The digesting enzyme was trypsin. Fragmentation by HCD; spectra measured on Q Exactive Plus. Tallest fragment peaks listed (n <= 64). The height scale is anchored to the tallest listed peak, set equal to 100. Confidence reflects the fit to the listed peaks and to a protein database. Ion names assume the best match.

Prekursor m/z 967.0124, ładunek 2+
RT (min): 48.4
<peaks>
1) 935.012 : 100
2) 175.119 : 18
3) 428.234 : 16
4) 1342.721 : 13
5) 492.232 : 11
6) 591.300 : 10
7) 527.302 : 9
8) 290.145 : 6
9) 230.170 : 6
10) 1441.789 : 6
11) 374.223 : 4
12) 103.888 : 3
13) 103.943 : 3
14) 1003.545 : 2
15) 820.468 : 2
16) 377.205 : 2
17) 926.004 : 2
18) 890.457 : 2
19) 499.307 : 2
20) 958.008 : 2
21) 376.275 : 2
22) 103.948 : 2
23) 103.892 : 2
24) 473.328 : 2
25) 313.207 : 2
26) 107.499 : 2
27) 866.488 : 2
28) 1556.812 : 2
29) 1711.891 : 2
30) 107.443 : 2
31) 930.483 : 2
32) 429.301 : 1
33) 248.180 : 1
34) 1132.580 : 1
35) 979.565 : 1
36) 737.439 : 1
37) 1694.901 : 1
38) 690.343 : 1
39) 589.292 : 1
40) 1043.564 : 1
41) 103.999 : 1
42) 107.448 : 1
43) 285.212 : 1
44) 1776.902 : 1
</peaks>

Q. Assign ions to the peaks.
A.
935.012,p-CH4SO²⁺
175.119,y1
428.234,b2-CH4SO
1342.721,y12
492.232,b2
591.300,b3
527.302,b3-CH4SO
290.145,y2
230.170,tag ion
1441.789,y13
1003.545,y9
377.205,b1
890.457,y8
958.008,p-H2O²⁺
1556.812,y14
930.483,b6
1132.580,y10
979.565,b7-CH4SO
737.439,b5-CH4SO
1694.901,b14-CH4SO
690.343,y6
589.292,y5
1043.564,b7

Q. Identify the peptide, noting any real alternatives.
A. [TMT6plex]-M[Oxidation]DVPIEISITGIEDR
Chance of being right: 99%
Competing matches: n/a

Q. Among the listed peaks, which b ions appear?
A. b1, b2, b3, b6 and b7.

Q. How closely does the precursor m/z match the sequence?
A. +1.3 ppm, based on a calculated m/z of 967.0111.

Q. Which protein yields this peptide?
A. HPF/RaiA family ribosome-associated protein (DQK91_18340, A0A6P1ZBH0), residues 1 to 15.